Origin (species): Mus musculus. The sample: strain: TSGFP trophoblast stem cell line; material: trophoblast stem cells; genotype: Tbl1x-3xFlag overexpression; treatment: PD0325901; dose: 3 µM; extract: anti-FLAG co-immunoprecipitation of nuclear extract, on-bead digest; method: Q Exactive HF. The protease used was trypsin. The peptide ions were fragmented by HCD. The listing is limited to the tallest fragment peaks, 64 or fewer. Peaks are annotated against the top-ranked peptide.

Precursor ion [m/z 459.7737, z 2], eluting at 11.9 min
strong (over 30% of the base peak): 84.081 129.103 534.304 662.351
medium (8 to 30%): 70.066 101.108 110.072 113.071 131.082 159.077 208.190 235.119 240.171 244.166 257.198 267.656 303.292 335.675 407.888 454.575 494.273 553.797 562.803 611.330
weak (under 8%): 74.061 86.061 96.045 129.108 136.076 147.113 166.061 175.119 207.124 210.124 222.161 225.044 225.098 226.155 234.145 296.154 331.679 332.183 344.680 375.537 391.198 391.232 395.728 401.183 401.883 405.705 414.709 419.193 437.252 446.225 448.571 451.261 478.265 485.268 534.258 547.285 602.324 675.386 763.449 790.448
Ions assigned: 147.113 = y1, 244.166 = y2, 391.232 = y3, 478.265 = y4, 662.351 = y6, 331.679 = y6^2, 790.448 = y7, 395.728 = y7^2, 257.198 = b2, 675.386 = b6, 129.103 = y1-H2O, 226.155 = y2-H2O, 547.285 = y5-H2O, 240.171 = b2-NH3, 101.108 = a1, 451.261 = precursor-NH3^2, 419.193 = int. PSSF, 70.066 = P immonium, 84.081 = K-NH3 immonium
Putative IDs:
#1 KKPSSFPK	confident
Modified residues: none
Chemical formula: C43H71N11O11
Precursor mass error: -0.7 ppm
Backbone bonds with an ion: 6 of 7
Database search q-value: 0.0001
Species: Mus musculus
Precursor neutral mass: 917.533 Da